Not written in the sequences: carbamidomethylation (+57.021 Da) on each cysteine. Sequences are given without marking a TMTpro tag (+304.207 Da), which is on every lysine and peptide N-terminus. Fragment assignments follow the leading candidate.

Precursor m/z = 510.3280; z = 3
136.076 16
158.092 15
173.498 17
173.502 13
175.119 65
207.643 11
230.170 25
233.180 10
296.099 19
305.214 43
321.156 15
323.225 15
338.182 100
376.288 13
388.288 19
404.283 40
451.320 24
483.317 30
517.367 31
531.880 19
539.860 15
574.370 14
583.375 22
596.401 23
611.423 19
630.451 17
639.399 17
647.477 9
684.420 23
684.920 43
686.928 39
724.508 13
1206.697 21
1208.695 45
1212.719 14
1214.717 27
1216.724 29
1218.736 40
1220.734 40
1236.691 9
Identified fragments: {"Imm-Y": 136.076, "y1-NH3+": 158.092, "y1+": 175.119, "intact tag": 305.214, "y2-NH3+": 321.156, "y2+": 338.182, "a1+": 376.288, "b1+": 404.283, "b2+": 517.367, "b4++": 531.880, "b5++": 596.401, "b3+": 630.451}
Assignment: VLLKEYR, very strong, 99%
Calculated mass: 1527.9634 Da
Explained intensity: 39%
Bond coverage: 6 of 6
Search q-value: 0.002
From protein: Phosphatidylinositol transfer protein alpha isoform (Pitpna, P16446)
Residues: 2-8
Species: Rattus norvegicus

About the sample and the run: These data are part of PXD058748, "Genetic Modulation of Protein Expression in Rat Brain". Source species: Rattus norvegicus. Experimental condition: material: whole brain. The peptides come from proteins digested with trypsin. For these measurements the instrument was Orbitrap Fusion and fragmentation was done by HCD.